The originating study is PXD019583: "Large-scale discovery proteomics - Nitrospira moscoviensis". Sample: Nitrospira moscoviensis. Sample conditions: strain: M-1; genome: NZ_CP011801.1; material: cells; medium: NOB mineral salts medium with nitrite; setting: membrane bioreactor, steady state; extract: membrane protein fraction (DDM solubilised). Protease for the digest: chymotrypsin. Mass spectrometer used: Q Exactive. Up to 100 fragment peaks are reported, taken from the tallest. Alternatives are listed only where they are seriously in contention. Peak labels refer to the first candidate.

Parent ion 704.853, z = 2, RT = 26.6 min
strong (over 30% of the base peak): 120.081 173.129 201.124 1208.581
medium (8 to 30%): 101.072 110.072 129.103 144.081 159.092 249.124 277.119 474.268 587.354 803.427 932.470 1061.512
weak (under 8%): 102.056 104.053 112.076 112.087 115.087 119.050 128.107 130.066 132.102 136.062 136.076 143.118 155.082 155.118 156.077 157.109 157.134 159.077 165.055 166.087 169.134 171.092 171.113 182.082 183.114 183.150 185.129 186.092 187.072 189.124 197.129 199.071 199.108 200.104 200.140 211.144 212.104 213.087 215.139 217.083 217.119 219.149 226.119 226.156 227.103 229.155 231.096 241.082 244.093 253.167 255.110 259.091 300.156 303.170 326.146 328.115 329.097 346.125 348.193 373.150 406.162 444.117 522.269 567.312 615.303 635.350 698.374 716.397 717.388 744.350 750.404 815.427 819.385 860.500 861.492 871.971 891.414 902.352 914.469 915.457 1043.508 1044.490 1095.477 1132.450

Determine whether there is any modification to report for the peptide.
No reportable modification.

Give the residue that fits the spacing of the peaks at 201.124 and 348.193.
The match is phenylalanine (F): gap 147.069, residue mass 147.068.

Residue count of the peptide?
Its length is 12 residues.

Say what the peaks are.
y1 = 132.102, y2 = 189.124, y4 = 474.268, y5 = 587.354, y6 = 716.397, y7 = 803.427, y8 = 932.470, y9 = 1061.512, y10 = 1208.581, b2 = 201.124, b3 = 348.193, y2-H2O = 171.113, y3-H2O = 300.156, y9-H2O = 1043.508, y9-NH3 = 1044.490, b2-H2O = 183.114, a2 = 173.129, int. EG-CO = 159.077, int. EG = 187.072, int. ES-H2O = 199.071, int. ES = 217.083, int. EE-CO = 231.096, int. EE-H2O = 241.082, int. FE-CO = 249.124, int. EE = 259.091, int. FE = 277.119, int. EES-H2O = 328.115, int. EES = 346.125, int. FEE = 406.162, imm. E = 102.056, imm. R-NH3 = 112.087, imm. F = 120.081

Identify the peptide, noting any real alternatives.
TVFEESELREGL
P(correct): 99%